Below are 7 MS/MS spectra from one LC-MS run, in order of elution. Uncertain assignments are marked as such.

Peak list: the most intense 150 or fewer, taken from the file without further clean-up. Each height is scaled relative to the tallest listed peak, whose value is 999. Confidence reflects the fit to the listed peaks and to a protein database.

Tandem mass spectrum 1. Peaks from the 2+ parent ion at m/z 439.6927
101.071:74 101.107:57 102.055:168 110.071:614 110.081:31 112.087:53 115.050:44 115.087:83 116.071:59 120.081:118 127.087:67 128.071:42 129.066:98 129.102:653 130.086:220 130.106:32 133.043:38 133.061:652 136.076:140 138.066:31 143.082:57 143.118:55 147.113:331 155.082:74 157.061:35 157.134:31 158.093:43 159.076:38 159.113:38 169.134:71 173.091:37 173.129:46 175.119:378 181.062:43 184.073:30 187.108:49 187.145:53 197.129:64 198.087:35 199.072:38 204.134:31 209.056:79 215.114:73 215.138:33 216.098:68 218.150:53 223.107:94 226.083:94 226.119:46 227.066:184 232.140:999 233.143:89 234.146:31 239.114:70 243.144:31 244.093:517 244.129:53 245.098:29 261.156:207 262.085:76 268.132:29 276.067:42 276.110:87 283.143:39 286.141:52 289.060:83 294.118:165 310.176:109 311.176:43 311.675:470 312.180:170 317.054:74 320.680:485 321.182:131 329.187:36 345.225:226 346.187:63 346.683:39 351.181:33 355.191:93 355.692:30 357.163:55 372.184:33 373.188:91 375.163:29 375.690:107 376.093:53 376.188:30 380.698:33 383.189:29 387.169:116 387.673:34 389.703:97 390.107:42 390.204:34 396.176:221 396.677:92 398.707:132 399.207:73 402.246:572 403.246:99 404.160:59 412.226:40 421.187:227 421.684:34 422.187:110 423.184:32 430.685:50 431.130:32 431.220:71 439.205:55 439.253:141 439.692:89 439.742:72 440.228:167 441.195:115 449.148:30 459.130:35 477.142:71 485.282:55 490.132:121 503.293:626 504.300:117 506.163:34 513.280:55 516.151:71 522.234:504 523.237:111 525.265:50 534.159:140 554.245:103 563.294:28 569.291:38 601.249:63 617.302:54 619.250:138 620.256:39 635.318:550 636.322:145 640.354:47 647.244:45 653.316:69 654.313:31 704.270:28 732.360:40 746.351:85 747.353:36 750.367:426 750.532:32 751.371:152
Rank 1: SC(triox)HTGLGR (prob. 0.90)
Monoisotopic mass: 877.3712 Da
Explained intensity: 37%
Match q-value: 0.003
Neutral mass: 877.371 Da
Residues the ladder does not order: none
Annotation:
232.140 y2
503.293 y5
110.071 H immonium
402.246 y4
320.680 y6^2+
311.675 y6-18^2+
175.119 y1
345.225 y3
396.176 y7^2+
534.159 b5
619.250 a6
321.182 y6^2+ 13C
504.300 y5 13C
387.169 y7-18^2+
403.246 y4 13C
396.677 y7^2+ 13C
233.143 y2 13C
439.692 p^2+
215.114 y2-17
516.151 b5-18
477.142 b4
485.282 y5-18
112.087 R-17 immonium
376.093 b3
430.685 p-18^2+
640.354 y6
647.244 b6
158.093 y1-17
390.107 int(C(triox)HT)
620.256 a6 13C
459.130 b4-18
506.163 a5
387.673 y7-18^2+ 13C
243.144 y5-18^2+
234.146 y2 13C2
449.148 a4
704.270 b7

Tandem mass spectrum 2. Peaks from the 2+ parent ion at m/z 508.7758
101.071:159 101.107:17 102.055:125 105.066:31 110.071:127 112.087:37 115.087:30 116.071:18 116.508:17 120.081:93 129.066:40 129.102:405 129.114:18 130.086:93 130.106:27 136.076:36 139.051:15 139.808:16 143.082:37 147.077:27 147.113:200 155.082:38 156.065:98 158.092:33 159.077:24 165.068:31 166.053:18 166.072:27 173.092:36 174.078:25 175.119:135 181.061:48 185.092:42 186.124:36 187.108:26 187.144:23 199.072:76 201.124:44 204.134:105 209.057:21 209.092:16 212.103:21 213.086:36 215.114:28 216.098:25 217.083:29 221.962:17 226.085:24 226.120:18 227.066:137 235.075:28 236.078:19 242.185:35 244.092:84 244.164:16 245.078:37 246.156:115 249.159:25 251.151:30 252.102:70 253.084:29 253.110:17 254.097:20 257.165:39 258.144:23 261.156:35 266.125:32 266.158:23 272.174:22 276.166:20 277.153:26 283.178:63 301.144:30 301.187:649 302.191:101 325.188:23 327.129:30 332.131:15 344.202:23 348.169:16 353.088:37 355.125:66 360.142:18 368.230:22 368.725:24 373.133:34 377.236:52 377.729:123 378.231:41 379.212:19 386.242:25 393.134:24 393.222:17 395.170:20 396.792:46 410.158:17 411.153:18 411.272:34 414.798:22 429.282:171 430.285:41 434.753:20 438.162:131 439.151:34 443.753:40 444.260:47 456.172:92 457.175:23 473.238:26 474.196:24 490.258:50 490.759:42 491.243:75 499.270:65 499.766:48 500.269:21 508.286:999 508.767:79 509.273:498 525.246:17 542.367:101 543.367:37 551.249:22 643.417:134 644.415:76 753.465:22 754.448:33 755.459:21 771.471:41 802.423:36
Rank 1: EDQTLKPGK picked at isotope +1 (prob. 0.99)
Monoisotopic mass: 1014.5346 Da
Explained intensity: 45%
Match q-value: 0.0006
From protein: Melanoma-derived growth regulatory protein (MIA, Q16674)
Neutral mass: 1015.537 Da (M+1 peak)
Residues the ladder does not order: none
Annotation:
301.187 y3
129.102 y1-18
147.113 y1
429.282 y4
101.071 Q immonium
227.066 b2-18
643.417 y6
102.055 a1
377.729 y7-17^2+
204.134 y2
542.367 y5
302.191 y3 13C
130.086 y1-17
456.172 b4-18
244.092 int(DQ)
644.415 y6 13C
355.125 b3-18
499.270 p-18^2+
283.178 y3-18
377.236 y7-18^2+
771.471 y7
430.285 y4 13C
378.231 y7-17^2+ 13C
443.753 y8^2+
155.082 int(PG)
543.367 y5 13C
245.078 b2
186.124 y2-18
242.185 int(LK)
373.133 b3
411.272 y4-18
754.448 y7-17
217.083 a2
130.106 y1-18 13C
187.108 y2-17
216.098 int(DQ-28)
386.242 y7^2+
457.175 b4-18 13C
753.465 y7-18
434.753 y8-18^2+
101.107 K immonium

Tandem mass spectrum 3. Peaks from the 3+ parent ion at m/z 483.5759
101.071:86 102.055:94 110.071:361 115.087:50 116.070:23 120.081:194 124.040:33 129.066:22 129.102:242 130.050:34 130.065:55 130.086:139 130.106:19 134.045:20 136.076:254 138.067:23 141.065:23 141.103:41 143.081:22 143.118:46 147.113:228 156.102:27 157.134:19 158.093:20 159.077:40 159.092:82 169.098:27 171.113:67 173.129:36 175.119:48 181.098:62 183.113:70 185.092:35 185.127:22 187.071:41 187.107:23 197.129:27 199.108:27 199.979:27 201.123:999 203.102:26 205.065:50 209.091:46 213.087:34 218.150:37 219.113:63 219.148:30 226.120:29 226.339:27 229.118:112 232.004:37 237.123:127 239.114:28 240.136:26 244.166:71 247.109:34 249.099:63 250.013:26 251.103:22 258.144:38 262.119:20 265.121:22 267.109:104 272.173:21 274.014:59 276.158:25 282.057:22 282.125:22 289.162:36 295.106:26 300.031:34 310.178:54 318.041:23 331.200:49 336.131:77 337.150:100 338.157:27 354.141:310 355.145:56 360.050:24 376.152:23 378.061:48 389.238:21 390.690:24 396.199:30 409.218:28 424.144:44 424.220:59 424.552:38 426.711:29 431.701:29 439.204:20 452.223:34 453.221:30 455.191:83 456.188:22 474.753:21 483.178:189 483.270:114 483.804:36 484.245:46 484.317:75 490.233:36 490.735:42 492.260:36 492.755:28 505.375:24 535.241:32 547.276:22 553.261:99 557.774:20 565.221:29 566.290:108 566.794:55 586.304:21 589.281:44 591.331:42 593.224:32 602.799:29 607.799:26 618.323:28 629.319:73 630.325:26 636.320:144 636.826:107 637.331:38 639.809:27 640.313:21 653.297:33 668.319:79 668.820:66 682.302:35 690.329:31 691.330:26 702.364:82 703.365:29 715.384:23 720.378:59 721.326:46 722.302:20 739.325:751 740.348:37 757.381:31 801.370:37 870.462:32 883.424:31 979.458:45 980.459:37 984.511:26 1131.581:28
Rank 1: LGM(ox)FNIQHC(cam)K(cam)K (prob. 0.70)
Neutral mass: 1447.706 Da
Annotation:
110.071 H immonium
129.102 y1-18
147.113 y1
120.081 F immonium
636.320 y10-64^2+
130.086 y1-17
566.290 y8^2+
636.826 y10-64^2+ 13C
101.071 Q immonium
668.319 y10^2+
629.319 y4
171.113 b2
668.820 y10^2+ 13C
566.794 y8^2+ 13C
143.118 a2
637.331 y10-64^2+ 13C2
740.348 y5-17
492.260 y3
870.462 y6
757.381 y5
492.755 y7^2+
1131.581 y8
639.809 y9^2+
630.325 y4 13C
984.511 y7
640.313 y9^2+ 13C
557.774 y8-17^2+

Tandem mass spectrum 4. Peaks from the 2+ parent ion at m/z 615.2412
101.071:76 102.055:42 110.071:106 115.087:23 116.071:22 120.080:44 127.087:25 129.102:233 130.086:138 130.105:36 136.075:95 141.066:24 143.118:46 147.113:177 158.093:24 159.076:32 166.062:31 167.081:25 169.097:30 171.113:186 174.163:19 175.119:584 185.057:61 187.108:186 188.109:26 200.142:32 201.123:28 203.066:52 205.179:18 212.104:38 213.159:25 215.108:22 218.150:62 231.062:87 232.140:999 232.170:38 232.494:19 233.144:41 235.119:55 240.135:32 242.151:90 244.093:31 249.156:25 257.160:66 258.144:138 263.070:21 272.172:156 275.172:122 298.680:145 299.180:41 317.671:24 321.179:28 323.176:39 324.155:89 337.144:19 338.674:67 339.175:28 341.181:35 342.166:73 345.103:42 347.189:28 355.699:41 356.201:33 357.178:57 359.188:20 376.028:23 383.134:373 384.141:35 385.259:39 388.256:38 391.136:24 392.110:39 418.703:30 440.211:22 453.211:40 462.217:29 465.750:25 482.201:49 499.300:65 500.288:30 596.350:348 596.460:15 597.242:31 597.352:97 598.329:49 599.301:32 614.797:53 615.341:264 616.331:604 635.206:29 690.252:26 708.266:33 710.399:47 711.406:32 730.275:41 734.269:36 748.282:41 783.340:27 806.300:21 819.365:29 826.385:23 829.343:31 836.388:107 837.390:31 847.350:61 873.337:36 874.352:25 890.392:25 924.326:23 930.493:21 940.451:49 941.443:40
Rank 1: LGADM(ox)EDVC(triox)GR (prob. 0.90)
Monoisotopic mass: 1228.4700 Da
Explained intensity: 33%
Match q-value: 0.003
From protein: Apolipoprotein E (APOE, P02649)
Neutral mass: 1228.468 Da
Residues the ladder does not order: L1-G2, M5-D7
Annotation:
232.140 y2
175.119 y1
383.134 y3
171.113 b2
242.151 b3
847.350 b8
357.178 b4
482.201 y4
143.118 a2
102.055 E immonium
730.275 b7-18
233.144 y2 13C
748.282 b7
392.110 int(DM(ox)E)
708.266 y6-18
244.093 int(GAD)
829.343 b8-18
158.093 y1-17
440.211 b5-64

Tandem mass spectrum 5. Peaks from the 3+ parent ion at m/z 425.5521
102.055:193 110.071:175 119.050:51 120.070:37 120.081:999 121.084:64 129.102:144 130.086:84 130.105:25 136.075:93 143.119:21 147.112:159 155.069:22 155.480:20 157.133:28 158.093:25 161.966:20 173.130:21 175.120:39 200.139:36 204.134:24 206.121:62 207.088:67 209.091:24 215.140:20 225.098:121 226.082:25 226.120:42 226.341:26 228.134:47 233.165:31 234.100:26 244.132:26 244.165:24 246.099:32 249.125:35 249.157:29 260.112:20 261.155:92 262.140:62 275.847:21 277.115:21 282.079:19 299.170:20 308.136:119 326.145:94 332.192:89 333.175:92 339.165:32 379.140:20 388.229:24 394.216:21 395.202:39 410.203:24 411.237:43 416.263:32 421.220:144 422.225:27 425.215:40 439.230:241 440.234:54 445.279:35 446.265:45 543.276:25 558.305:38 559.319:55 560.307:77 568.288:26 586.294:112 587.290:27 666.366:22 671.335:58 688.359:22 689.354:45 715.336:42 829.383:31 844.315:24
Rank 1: HSTIFENLAN(deam)K (prob. 0.95)
Monoisotopic mass: 1273.6303 Da
Explained intensity: 71%
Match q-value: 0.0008
From protein: Serotransferrin (TF, P02787)
Neutral mass: 1273.634 Da
Residues the ladder does not order: H1-S2
Annotation:
120.081 F immonium
439.230 b4
102.055 E immonium
110.071 H immonium
147.112 y1
421.220 b4-18
129.102 y1-18
225.098 b2
308.136 b3-18
586.294 b5
326.145 b3
333.175 y3
130.086 y1-17
560.307 y5
207.088 b2-18
121.084 F immonium 13C
262.140 y2
671.335 y6-18
440.234 b4 13C
228.134 int(NL)
689.354 y6
446.265 y4
411.237 a4
715.336 b6
558.305 a5
200.139 int(NL-28)
829.383 b7
422.225 b4-18 13C
568.288 b5-18
130.105 y1-18 13C
543.276 y5-17
410.203 y7-17^2+
299.170 int(NLA)
215.140 int(TI)

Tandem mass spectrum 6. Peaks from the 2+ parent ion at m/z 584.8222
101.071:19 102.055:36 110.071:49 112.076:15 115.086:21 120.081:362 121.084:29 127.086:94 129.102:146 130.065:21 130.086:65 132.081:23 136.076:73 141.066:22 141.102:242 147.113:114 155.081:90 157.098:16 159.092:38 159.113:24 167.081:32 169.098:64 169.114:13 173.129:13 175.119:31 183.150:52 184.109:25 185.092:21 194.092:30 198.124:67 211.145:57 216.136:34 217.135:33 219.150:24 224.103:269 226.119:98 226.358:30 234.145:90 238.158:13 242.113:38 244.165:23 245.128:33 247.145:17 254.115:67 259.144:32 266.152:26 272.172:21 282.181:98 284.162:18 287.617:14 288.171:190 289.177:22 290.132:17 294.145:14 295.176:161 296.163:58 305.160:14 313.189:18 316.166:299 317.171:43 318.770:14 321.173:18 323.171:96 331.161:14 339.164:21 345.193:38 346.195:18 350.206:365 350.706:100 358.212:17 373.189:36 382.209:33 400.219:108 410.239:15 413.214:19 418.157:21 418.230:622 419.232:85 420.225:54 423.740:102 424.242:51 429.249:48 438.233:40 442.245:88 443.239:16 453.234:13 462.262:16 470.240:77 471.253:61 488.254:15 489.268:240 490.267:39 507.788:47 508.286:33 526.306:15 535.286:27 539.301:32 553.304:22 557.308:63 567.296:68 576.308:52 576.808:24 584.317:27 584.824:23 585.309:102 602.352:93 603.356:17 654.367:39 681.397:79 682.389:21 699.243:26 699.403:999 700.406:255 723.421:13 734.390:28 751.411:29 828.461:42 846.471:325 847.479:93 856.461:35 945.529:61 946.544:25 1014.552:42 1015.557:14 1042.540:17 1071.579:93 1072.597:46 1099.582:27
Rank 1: GPS(-h2o)VFPLAPSSK (prob. 0.85)
Monoisotopic mass: 1167.6288 Da
Explained intensity: 75%
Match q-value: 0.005
Neutral mass: 1167.630 Da
Residues the ladder does not order: G1-P2
Annotation:
699.403 y7
418.230 y4
350.206 y7^2+
120.081 F immonium
846.471 y8
316.166 int(S(-h2o)VF)
224.103 b3
700.406 y7 13C
141.102 int(S(-h2o)V-28)
489.268 y5
295.176 a4
129.102 y1-18
147.113 y1
400.219 y4-18
423.740 y8^2+
350.706 y7^2+ 13C
282.181 int(PLA)
323.171 b4
127.086 a2
602.352 y6
847.479 y8 13C
234.145 y2
155.081 b2
442.245 a5
419.232 y4 13C
681.397 y7-18
470.240 b5
567.296 b6
130.086 y1-17
169.098 int(S(-h2o)V)
471.253 y5-18
211.145 int(PL)
576.308 p-17^2+
183.150 int(PL-28)
424.242 y8^2+ 13C
429.249 int(FPLA)
507.788 y10^2+
317.171 int(S(-h2o)VF) 13C
828.461 y8-18
1014.552 y10
490.267 y5 13C
216.136 y2-18
245.128 int(FP)
217.135 int(FP-28)
508.286 y10^2+ 13C
539.301 a6
167.081 int(PS(-h2o))
121.084 F immonium 13C
751.411 b8
266.152 int(PS(-h2o)V)
576.808 p-17^2+ 13C
219.150 int(VF-28)
584.824 p^2+
185.092 int(PS)
321.173 y3
358.212 int(FPL)
603.356 y6 13C
247.145 int(VF)
157.098 int(PS-28)
1015.557 y10 13C
305.160 b4-18
723.421 a8

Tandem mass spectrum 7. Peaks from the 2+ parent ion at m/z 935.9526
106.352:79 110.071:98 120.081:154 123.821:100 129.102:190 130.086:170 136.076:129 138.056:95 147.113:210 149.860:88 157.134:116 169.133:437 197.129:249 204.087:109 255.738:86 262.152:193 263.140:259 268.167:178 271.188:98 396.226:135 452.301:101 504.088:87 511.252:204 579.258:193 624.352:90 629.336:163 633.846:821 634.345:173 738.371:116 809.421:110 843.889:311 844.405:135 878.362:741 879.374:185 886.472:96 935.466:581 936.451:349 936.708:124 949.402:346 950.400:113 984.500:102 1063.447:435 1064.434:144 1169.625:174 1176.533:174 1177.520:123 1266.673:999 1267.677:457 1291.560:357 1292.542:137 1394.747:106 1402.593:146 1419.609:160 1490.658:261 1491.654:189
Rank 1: AIPVAQDLNAPSDW(ox)DSR (prob. 0.70)
Neutral mass: 1869.891 Da
Annotation:
878.362 y7
1063.447 y9
1291.560 y11
949.402 y8
843.889 y15^2+
1490.658 y13
511.252 int(PVAQD)
579.258 y4
262.152 y2
1491.654 y13 13C
268.167 int(PVA)
1176.533 y10
1419.609 y12
1402.593 y12-17
396.226 int(PVAQ)
157.134 a2
950.400 y8 13C

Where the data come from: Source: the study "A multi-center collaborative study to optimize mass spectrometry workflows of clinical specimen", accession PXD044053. Origin (species): Homo sapiens. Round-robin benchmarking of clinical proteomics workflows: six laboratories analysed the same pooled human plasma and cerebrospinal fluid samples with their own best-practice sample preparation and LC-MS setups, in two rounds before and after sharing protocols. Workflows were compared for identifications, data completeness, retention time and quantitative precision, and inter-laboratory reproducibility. Protease: trypsin. For these spectra the fragmentation method was HCD.